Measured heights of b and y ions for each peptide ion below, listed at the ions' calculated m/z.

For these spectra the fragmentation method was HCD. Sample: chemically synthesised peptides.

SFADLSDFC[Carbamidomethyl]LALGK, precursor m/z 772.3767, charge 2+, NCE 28
147.1128 7 y1
204.1343 37 y2
235.1077 83 b2
306.1448 26 b3
317.2183 23 y3
388.2554 20 y4
421.1718 49 b4
501.3395 9 y5
505.7524 2 y9++
534.2559 18 b5
562.2944 5 y10++
621.2878 4 b6
661.3702 15 y6
736.3148 3 b7
808.4386 20 y7
923.4655 34 y8
1010.4976 100 y9
1123.5817 26 y10
1227.5350 3 b11
1238.6085 37 y11
1309.6456 42 y12

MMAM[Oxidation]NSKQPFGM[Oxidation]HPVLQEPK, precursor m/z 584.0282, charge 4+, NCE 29
147.1128 20 y1
187.1077 5 y3++
244.1656 63 y2
263.0883 24 b2
334.1254 7 b3
357.2133 3 y6++
405.7396 27 y7++
465.9078 15 y12+++
474.2691 8 y8++
501.2667 4 y4
551.2924 5 y14+++
576.2975 14 y10++
595.2037 4 b5
614.3508 14 y5
618.3173 9 y16+++
649.8317 11 y11++
654.3015 4 b17+++
667.3291 15 y17+++
682.2357 4 b6
691.0082 100 y18+++
698.3581 85 y12++
734.6884 67 y19+++
810.4720 50 y7
826.4349 10 y14++
869.9509 5 y15++
926.9724 8 y16++
938.3893 5 b8
947.5309 6 y8
980.9487 7 b17++

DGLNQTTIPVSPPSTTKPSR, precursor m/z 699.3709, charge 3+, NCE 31
173.0557 2 b2
175.1190 7 y1
286.1397 11 b3
359.2037 7 y3
388.7167 2 y7++
400.1827 7 b4
437.2431 14 y8++
485.7694 100 y9++
487.2987 2 y4
528.2413 9 b5
529.2855 47 y10++
578.8196 2 y11++
588.3464 2 y5
627.3461 95 y12++
629.2889 2 b6
683.8881 13 y13++
689.3940 2 y6
730.3366 2 b7
734.4119 2 y14++
776.4261 6 y7
784.9358 6 y15++
843.4207 3 b8
848.9650 3 y16++
873.4789 30 y8
905.9865 3 y17++
970.5316 44 y9
1039.5419 2 b10
1057.5636 30 y10
1156.6321 6 y11
1253.6848 32 y12

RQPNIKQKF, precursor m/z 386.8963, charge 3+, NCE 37
166.0863 27 y1
248.6350 2 b4++
285.1670 100 b2
294.1812 19 y2
382.2197 4 b3
422.2398 4 y3
433.2538 5 b7++
496.2627 73 b4
550.3348 14 y4
609.3467 21 b5
663.4188 3 y5
737.4417 17 b6
865.5002 4 b7

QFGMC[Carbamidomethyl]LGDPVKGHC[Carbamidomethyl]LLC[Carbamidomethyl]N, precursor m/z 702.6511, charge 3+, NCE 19
133.0608 30 y1
276.1343 19 b2
293.0914 48 y2
406.1755 12 y3
464.1962 9 b4
599.2970 40 y10++
685.3212 100 y12++
741.8632 42 y13++
821.8785 82 y14++
850.8889 8 b15++
887.3988 6 y15++
907.4310 18 b16++
915.9095 67 y16++
987.4463 12 b17++
989.4437 9 y17++

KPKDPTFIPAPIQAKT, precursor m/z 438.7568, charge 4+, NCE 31
120.0655 11 y1
157.0972 1 b4+++
224.1317 2 y4++
226.1550 7 b2
235.1421 1 b4++
248.1605 22 y2
280.6738 1 y5++
319.1976 20 y3
329.2001 55 y6++
334.1923 2 b6++
342.1990 1 b9+++
354.2500 1 b3
398.2290 1 b11+++
407.7265 29 b7++
413.2451 3 y8++
447.2562 56 y4
464.2686 100 b8++
469.2769 5 b4
512.7949 32 b9++
543.3213 1 y10++
548.3135 82 b10++
560.3402 22 y5
566.3297 2 b5
596.8398 3 b11++
657.3930 28 y6
667.3774 3 b6
717.4112 1 b13++
728.4301 2 y7
814.4457 22 b7
825.4828 3 y8
927.5298 19 b8
1024.5826 1 b9
1095.6198 2 b10

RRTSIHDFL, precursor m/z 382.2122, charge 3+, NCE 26
132.1019 6 y1
251.1482 8 b4++
279.1703 3 y2
307.6903 2 b5++
376.2197 17 b6++
433.7332 100 b7++
507.2674 13 b8++
614.3733 1 b5

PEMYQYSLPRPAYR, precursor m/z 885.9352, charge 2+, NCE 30
175.1190 37 y1
227.1026 25 b2
338.1823 5 y2
358.1431 22 b3
506.2722 35 y4
521.2064 6 b4
649.2650 8 b5
707.3673 7 y11++
759.4260 15 y6
772.8876 100 y12++
812.3284 6 b6
837.4089 14 y13++
872.5101 5 y7
959.5421 6 y8
1265.5983 15 b10
1596.7516 15 b13